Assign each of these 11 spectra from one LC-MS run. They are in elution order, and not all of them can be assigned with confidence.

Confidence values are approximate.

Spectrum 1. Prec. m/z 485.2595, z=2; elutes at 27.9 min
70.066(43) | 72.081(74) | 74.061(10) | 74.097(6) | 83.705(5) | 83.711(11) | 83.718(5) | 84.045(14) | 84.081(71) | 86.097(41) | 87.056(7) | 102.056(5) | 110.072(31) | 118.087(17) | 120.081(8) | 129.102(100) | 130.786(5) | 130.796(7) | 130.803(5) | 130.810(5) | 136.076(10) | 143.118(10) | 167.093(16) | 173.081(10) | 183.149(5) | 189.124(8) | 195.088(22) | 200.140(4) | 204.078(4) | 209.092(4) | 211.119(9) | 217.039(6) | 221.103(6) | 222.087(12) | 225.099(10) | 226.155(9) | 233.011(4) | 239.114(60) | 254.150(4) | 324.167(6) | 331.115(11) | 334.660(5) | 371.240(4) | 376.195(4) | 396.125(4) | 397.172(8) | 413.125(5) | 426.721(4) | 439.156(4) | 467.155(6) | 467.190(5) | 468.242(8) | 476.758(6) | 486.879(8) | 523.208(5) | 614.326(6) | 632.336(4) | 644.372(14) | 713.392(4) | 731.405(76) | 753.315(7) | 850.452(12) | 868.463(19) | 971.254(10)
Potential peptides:
* THSGREIAV, 0.99
Cleavages seen: 6 of 8
Protein's organism: Homo sapiens
Peak identities: {"118.087": "y1", "189.124": "y2", "644.372": "y6", "731.405": "y7", "868.463": "y8", "239.114": "b2", "334.660": "b6++", "426.721": "b8++", "713.392": "y7-H2O", "850.452": "y8-H2O", "221.103": "b2-H2O", "74.061": "a1", "211.119": "a2", "225.099": "int HS", "72.081": "immonium V", "84.045": "immonium E-H2O", "86.097": "immonium L/I", "102.056": "immonium E", "110.072": "immonium H"}

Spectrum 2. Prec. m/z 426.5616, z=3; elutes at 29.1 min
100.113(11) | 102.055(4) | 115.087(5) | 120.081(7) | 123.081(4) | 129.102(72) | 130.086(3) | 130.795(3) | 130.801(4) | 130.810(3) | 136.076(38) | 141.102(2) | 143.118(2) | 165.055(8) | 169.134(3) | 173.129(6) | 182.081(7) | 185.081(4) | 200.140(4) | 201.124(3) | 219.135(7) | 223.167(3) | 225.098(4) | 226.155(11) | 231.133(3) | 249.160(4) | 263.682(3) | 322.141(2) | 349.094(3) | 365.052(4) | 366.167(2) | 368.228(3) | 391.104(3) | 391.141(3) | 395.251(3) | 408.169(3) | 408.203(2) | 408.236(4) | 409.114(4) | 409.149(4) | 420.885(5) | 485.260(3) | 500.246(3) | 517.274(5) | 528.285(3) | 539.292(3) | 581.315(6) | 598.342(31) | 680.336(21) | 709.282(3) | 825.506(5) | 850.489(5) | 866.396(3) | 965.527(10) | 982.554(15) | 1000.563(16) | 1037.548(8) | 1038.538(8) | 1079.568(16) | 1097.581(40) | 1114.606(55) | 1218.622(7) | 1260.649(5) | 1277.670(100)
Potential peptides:
* RVRADLRDNY, 0.90
Cleavages seen: 4 of 9
Protein's organism: Homo sapiens
Peak identities: {"182.081": "y1", "680.336": "y5", "866.396": "y7", "598.342": "b5", "982.554": "b8", "120.081": "b2-NH3++", "395.251": "b3-NH3", "581.315": "b5-NH3", "965.527": "b8-NH3", "1079.568": "b9-NH3", "420.885": "prec-NH3+++", "1277.670": "prec", "500.246": "int DLRD", "136.076": "immonium Y"}

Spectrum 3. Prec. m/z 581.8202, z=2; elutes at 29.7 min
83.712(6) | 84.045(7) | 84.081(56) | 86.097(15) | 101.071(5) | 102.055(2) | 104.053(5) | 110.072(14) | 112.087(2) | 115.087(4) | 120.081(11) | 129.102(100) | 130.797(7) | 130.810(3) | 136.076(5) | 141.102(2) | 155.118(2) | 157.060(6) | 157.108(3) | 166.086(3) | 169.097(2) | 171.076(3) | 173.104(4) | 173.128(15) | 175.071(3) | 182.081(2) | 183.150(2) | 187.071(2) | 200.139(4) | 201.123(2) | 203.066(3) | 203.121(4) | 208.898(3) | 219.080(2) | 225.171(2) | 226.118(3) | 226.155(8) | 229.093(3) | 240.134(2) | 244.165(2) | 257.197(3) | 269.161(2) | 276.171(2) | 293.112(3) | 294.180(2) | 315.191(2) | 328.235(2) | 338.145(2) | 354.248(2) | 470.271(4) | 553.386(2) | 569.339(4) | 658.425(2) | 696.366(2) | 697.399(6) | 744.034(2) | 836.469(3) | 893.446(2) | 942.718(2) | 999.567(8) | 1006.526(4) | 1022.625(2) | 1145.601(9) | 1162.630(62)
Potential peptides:
* RLAEVQRQY, 0.90
Cleavages seen: 6 of 8
Protein's organism: Homo sapiens
Peak identities: {"182.081": "y1", "893.446": "y7", "1006.526": "y8", "470.271": "b4", "569.339": "b5", "697.399": "b6", "293.112": "y2-NH3", "276.171": "b5-H2O++", "836.469": "b7-NH3", "1162.630": "prec", "84.045": "immonium E-H2O", "86.097": "immonium L/I", "101.071": "immonium Q", "102.055": "immonium E", "112.087": "immonium R-NH3", "136.076": "immonium Y"}

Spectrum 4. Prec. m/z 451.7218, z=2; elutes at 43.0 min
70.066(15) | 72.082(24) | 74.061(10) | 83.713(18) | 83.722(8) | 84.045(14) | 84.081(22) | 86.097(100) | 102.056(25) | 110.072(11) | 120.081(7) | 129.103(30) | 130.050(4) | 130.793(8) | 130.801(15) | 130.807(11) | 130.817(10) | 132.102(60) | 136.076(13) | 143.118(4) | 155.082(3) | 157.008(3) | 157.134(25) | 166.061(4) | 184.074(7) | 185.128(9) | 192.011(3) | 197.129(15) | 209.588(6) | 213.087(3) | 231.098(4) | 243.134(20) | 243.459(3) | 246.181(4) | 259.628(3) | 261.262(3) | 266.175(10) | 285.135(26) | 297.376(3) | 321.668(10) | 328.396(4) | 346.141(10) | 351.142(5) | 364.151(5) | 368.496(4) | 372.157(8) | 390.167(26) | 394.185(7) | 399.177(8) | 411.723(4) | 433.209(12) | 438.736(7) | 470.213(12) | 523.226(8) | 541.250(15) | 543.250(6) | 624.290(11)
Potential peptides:
* FHNAATEL, 0.98
Cleavages seen: 5 of 7
Protein's organism: Homo sapiens
Peak identities: {"132.102": "y1", "285.135": "b2", "399.177": "b3", "470.213": "b4", "541.250": "b5", "243.134": "y2-H2O", "624.290": "b6-H2O", "394.185": "int HNAA", "74.061": "immonium T", "84.045": "immonium E-H2O", "86.097": "immonium L/I", "102.056": "immonium E", "110.072": "immonium H", "120.081": "immonium F"}

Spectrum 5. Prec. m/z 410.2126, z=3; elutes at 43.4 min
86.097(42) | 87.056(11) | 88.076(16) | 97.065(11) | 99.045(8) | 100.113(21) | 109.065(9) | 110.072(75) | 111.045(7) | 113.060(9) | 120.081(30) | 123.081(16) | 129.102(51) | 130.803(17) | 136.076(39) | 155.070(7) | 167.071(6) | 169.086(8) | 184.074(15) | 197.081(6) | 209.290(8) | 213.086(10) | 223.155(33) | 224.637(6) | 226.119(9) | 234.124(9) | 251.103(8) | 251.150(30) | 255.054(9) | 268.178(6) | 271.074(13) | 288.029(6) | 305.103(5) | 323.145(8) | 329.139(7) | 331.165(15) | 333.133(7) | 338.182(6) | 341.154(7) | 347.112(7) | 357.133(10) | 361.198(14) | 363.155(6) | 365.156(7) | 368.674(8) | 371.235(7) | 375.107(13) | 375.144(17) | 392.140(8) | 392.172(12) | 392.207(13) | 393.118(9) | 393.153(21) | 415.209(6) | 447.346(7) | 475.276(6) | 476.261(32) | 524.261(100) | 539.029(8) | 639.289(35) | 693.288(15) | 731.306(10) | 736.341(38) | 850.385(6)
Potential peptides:
* HIKNPDWRY, 0.99
Cleavages seen: 6 of 8
Protein's organism: Homo sapiens
Peak identities: {"338.182": "y2", "524.261": "y3", "639.289": "y4", "736.341": "y5", "368.674": "y5++", "850.385": "y6", "251.150": "b2", "475.276": "b4-H2O", "476.261": "b4-NH3", "223.155": "a2", "213.086": "int PD", "86.097": "immonium L/I", "87.056": "immonium N", "110.072": "immonium H", "136.076": "immonium Y"}

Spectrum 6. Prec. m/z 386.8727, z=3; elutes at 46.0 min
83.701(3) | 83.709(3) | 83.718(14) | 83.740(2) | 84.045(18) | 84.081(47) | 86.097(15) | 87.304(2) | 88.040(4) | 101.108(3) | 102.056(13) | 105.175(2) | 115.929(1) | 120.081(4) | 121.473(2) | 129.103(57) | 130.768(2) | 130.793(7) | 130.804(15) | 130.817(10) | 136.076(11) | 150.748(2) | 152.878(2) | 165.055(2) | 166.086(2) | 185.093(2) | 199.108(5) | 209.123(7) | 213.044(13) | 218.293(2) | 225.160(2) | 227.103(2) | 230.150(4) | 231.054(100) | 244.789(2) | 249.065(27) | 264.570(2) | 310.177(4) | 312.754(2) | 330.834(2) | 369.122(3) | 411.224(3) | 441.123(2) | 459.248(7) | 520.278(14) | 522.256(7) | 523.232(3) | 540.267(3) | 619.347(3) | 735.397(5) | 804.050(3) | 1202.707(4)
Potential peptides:
* KLYDVETKY, 0.90
Cleavages seen: 4 of 8
Protein's organism: Homo sapiens
Peak identities: {"310.177": "y2", "411.224": "y3", "540.267": "y4", "520.278": "b4", "619.347": "b5", "522.256": "y4-H2O", "225.160": "b2-NH3", "101.108": "a1", "84.045": "immonium E-H2O", "84.081": "immonium K-NH3", "86.097": "immonium L/I", "88.040": "immonium D", "102.056": "immonium E", "136.076": "immonium Y"}

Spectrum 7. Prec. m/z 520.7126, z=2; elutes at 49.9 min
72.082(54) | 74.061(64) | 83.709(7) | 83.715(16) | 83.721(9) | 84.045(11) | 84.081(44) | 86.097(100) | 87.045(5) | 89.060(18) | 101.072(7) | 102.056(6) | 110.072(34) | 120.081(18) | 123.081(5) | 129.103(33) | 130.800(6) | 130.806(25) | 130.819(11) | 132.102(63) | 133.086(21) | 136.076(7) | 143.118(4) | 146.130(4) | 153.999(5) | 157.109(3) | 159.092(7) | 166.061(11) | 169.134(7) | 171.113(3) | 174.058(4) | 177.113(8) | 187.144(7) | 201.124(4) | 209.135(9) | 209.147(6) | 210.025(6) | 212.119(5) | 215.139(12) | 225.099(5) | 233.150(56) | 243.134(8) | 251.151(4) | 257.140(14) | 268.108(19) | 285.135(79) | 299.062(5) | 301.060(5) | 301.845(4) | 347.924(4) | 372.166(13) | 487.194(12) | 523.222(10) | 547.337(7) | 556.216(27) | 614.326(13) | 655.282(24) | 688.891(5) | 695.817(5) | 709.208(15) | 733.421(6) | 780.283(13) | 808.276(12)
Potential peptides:
* SHDAYMCTL, 0.80
Peak identities: {"132.102": "y1", "233.150": "y2", "225.099": "b2", "808.276": "b7", "215.139": "y2-H2O", "556.216": "b5-H2O", "780.283": "a7", "487.194": "int HDAY", "74.061": "immonium T", "86.097": "immonium L/I", "110.072": "immonium H", "136.076": "immonium Y"}

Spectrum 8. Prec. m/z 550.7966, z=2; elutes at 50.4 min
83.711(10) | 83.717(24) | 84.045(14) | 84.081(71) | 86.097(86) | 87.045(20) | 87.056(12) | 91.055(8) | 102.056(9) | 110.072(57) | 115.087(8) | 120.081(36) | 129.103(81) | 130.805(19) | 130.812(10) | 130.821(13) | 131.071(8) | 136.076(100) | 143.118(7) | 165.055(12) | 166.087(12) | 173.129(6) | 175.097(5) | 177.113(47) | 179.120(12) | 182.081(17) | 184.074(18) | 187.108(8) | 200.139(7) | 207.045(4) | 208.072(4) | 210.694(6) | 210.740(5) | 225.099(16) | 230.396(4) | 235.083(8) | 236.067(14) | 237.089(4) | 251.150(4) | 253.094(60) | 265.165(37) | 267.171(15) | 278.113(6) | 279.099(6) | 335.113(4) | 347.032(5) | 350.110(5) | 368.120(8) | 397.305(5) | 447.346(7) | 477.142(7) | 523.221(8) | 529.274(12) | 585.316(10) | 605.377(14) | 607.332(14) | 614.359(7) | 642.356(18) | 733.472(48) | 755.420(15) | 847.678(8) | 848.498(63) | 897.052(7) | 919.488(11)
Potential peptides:
* DHDKARFLV, 0.90
Cleavages seen: 3 of 8
Protein's organism: Homo sapiens
Peak identities: {"605.377": "y5", "733.472": "y6", "848.498": "y7", "253.094": "b2", "368.120": "b3", "235.083": "b2-H2O", "350.110": "b3-H2O", "225.099": "a2", "84.081": "immonium K-NH3", "86.097": "immonium L/I", "110.072": "immonium H", "120.081": "immonium F"}

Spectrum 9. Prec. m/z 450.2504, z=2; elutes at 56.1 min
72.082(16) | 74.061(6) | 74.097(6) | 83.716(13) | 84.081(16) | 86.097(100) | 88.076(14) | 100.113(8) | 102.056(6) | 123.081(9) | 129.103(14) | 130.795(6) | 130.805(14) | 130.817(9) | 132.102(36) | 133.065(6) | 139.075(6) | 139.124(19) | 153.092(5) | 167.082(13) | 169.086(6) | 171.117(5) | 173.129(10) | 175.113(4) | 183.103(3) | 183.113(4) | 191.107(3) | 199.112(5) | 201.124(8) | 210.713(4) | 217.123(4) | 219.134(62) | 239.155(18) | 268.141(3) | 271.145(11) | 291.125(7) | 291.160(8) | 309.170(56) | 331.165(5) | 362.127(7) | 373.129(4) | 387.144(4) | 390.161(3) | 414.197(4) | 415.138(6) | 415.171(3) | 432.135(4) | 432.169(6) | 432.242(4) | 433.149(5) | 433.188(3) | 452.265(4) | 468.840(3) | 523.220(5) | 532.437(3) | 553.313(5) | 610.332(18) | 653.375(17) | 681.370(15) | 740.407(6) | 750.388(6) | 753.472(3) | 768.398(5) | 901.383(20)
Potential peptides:
* (-17.03)-QRAITGASL, 0.99
Cleavages seen: 6 of 8
Protein's organism: Homo sapiens
Peak identities: {"132.102": "y1", "219.134": "y2", "268.141": "b2", "452.265": "b4", "553.313": "b5", "610.332": "b6", "681.370": "b7", "768.398": "b8", "201.124": "y2-H2O", "750.388": "b8-H2O", "653.375": "a7", "740.407": "a8", "74.061": "immonium T", "86.097": "immonium L/I"}

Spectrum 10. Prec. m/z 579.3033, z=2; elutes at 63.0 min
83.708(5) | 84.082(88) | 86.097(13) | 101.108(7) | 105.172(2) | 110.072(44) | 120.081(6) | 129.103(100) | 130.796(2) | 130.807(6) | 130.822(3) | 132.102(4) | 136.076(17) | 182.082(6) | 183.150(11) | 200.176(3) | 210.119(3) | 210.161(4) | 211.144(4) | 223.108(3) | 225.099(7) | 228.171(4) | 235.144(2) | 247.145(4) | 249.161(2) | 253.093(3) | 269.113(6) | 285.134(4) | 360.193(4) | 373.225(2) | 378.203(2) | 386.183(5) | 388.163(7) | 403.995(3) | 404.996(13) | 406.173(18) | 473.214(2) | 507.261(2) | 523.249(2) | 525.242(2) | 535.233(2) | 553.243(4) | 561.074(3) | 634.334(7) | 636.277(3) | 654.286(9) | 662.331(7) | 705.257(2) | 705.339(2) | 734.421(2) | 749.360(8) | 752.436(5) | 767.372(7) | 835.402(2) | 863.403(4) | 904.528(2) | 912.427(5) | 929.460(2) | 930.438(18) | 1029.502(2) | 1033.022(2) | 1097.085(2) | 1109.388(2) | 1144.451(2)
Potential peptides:
* KVYITFHSY, 0.99
Cleavages seen: 8 of 8
Protein's organism: Homo sapiens
Peak identities: {"182.082": "y1", "269.113": "y2", "406.173": "y3", "553.243": "y4", "654.286": "y5", "767.372": "y6", "930.438": "y7", "1029.502": "y8", "228.171": "b2", "752.436": "b6", "388.163": "y3-H2O", "535.233": "y4-H2O", "636.277": "y5-H2O", "749.360": "y6-H2O", "912.427": "y7-H2O", "210.161": "b2-H2O", "211.144": "b2-NH3", "373.225": "b3-H2O", "734.421": "b6-H2O", "101.108": "a1", "200.176": "a2", "360.193": "int YIT-H2O", "378.203": "int YIT", "386.183": "int TFH", "473.214": "int TFHS", "84.082": "immonium K-NH3", "86.097": "immonium L/I", "110.072": "immonium H", "120.081": "immonium F", "136.076": "immonium Y"}

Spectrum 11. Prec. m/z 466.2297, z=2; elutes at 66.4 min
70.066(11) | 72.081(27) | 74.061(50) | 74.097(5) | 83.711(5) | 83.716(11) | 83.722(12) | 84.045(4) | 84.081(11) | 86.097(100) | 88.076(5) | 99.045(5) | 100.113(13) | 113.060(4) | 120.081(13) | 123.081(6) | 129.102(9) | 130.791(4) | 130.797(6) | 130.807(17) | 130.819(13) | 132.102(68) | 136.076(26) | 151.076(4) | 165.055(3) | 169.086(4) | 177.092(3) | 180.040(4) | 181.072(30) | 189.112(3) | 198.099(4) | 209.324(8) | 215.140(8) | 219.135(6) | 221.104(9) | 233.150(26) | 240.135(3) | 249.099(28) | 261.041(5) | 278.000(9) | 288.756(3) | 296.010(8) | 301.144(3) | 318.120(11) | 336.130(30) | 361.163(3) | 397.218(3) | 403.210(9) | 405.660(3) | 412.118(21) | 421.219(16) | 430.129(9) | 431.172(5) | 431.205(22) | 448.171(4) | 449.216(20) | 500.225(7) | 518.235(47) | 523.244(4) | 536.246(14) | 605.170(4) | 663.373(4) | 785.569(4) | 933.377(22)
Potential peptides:
* (-17.03)-QHSISYTL, 0.99
Cleavages seen: 6 of 7
Peak identities: {"132.102": "y1", "233.150": "y2", "249.099": "b2", "336.130": "b3", "449.216": "b4", "536.246": "b5", "215.140": "y2-H2O", "318.120": "b3-H2O", "431.205": "b4-H2O", "518.235": "b5-H2O", "84.045": "a1", "221.104": "a2", "421.219": "a4", "74.061": "immonium T", "86.097": "immonium L/I", "136.076": "immonium Y"}

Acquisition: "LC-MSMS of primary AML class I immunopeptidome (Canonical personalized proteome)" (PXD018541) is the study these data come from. The sample was prepared from Homo sapiens. Proteolytic digestion was not part of the sample preparation. Spectra were acquired on Q Exactive HF.